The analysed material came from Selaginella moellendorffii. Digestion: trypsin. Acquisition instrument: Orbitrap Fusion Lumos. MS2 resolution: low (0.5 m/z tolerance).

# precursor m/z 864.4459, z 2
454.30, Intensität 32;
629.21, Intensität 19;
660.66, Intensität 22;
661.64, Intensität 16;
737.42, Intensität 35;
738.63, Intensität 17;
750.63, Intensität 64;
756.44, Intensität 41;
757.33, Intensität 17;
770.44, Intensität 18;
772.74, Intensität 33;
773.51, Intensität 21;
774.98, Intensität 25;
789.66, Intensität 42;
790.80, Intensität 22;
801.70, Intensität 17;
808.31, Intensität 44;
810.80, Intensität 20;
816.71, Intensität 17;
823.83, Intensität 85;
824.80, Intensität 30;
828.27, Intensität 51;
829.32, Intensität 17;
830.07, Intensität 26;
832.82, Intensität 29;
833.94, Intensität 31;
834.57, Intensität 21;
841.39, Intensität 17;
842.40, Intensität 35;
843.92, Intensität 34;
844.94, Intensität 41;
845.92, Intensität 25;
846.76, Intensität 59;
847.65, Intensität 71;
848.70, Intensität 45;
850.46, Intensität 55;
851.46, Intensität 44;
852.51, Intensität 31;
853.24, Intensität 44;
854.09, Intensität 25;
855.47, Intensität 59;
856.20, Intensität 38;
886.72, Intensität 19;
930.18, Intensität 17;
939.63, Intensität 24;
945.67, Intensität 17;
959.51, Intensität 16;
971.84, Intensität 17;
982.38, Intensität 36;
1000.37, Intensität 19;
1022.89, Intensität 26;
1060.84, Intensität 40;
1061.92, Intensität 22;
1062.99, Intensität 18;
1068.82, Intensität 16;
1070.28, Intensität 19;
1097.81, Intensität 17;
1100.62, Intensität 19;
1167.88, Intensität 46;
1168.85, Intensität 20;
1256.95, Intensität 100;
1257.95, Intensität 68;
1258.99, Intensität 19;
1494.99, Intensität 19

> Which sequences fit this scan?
{"[Acetyl]-AAASEPVSLAEVQQASK": 0.99}

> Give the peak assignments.
629.21: y12++
660.66: y6
772.74: y15++
789.66: y7
790.80: y7 13C
808.31: y16++
855.47: parent-H2O++
939.63: b10
1060.84: y10
1061.92: y10 13C
1068.82: b11
1167.88: b12
1168.85: b12 13C
1256.95: y12
1257.95: y12 13C
1494.99: b15